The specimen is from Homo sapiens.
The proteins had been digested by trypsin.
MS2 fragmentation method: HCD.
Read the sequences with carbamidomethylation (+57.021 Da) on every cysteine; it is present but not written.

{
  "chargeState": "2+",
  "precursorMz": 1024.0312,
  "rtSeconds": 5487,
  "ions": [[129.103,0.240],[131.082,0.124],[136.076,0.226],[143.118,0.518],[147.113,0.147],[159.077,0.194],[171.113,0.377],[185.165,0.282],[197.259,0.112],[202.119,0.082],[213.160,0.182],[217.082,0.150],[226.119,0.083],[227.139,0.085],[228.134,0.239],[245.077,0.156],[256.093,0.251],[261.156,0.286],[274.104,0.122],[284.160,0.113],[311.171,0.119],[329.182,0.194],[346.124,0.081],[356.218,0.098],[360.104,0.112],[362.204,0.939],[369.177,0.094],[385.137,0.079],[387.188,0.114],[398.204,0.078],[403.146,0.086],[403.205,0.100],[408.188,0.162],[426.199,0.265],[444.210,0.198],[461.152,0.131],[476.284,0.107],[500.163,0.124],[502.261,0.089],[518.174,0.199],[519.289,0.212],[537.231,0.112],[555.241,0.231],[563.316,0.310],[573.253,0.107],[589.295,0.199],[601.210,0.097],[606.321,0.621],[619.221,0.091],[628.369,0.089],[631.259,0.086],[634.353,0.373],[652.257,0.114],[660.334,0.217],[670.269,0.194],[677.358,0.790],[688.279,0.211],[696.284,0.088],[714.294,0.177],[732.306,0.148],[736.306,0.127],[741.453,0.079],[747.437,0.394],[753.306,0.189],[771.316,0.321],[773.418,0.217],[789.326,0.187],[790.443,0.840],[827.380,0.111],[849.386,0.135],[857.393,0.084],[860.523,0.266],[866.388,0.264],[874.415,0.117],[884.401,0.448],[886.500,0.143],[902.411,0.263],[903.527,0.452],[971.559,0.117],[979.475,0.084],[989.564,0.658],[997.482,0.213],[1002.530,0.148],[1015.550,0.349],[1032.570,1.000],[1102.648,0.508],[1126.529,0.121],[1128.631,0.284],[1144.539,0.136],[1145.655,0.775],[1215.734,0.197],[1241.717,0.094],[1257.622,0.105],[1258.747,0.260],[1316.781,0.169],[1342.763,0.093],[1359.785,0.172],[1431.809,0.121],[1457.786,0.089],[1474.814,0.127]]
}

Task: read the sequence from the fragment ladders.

The precursor sits at m/z 1024.0312 with charge 2+, so the neutral mass is 2046.048 Da.

Reading from the C-terminal end, the y series starts at water plus a proton (19.018):
y1 147.113: +128.095 = K
y? 519.289: +372.176 = possibly W + W
y? 606.321: +87.032 = S
y? 677.358: +71.037 = A
y? 790.443: +113.085 = L/I
y? 903.527: +113.084 = L/I
y? 1032.570: +129.043 = E
y? 1145.655: +113.085 = L/I
y? 1258.747: +113.092 = L/I
y? 1359.785: +101.038 = T
y? 1474.814: +115.029 = D
MH+ minus the last y ion: 572.24 = a gap (residues unknown)

The b-ion series, read from the N-terminus, with a start of 1.007 (one proton):
b2 171.113: +170.106 = a gap (could be A + V, or G + L/I, in either order)
b3 228.134: +57.021 = G
b4 329.182: +101.048 = T
b5 444.210: +115.028 = D
b6 573.253: +129.043 = E
b7 688.279: +115.026 = D
b8 789.326: +101.047 = T
b9 902.411: +113.085 = L/I
b11 1144.539: +242.128 = a gap (could be E + L/I, or K + N, in either order)
b12 1257.622: +113.083 = L/I

These steps get as far as <gap 170.106>GTDEDTLLELLAS<gap 372.176>K, leaving the gaps open. L stands for leucine or isoleucine, which have the same mass.

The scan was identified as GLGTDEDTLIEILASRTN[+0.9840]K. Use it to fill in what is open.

Gap 170.106 -> GL (170.106)
Gap 372.176 -> RTN[+0.9840] (372.176)
Calculated mass 2046.048 Da; observed 2046.048 Da.

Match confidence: highly likely
Other possibilities: GLGTDEDTLIEILASR[+0.9840]TNK - less likely
Fragment ions for the leading candidate: y1-H2O (129.103); internal GT-CO (131.082); a2 (143.118); y1 (147.113); internal GT (159.077); b2 (171.113); internal TD (217.082); b3 (228.134); internal DE (245.077); internal GTD-H2O (256.093); internal GTD (274.104); b4-H2O (311.171); b4 (329.182); internal TDE (346.124); internal LIE (356.218); internal DED (360.104); internal LGTD (387.188); internal GTDE (403.146); b5-H2O (426.199); b5 (444.210); internal TDED (461.152); y4-NH3 (502.261); y4 (519.289); b6-H2O (555.241); b6 (573.253); y5-NH3 (589.295); y5 (606.321); y6-NH3 (660.334); b7-H2O (670.269); y6 (677.358); b7 (688.279); b8-H2O (771.316); y7-NH3 (773.418); b8 (789.326); y7 (790.443); a9 (874.415); b9-H2O (884.401); y8-NH3 (886.500); b9 (902.411); y8 (903.527); b10-H2O (997.482); y9-NH3 (1015.550); y9 (1032.570); b11-H2O (1126.529); y10-NH3 (1128.631); b11 (1144.539); y10 (1145.655); y11-NH3 (1241.717); b12 (1257.622); y11 (1258.747); y12-NH3 (1342.763); y12 (1359.785); y13-NH3 (1457.786); y13 (1474.814)